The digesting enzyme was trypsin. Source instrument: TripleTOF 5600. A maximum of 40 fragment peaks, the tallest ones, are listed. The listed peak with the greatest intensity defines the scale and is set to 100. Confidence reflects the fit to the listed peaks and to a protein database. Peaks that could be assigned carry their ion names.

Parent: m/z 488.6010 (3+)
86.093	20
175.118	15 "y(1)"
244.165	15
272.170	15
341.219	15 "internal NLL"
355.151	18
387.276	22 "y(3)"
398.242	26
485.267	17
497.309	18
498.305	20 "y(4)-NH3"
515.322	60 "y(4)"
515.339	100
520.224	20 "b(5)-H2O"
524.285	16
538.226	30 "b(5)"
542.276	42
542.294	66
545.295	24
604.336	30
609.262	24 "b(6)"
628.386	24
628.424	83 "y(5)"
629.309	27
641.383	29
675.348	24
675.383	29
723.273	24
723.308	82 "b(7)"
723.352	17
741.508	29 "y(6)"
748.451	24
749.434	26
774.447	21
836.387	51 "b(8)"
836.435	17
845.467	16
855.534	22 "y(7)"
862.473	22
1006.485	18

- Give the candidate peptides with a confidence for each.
    HDPTSANLLQLVR (confident, 99%)

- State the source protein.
  Serine/threonine-protein kinase D2 (PRKD2, Q9BZL6), residues 98 to 110.

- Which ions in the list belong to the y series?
  y1, y3, y4, y5, y6 and y7.

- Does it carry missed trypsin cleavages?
  None were missed.

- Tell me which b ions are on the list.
  b5, b6, b7 and b8.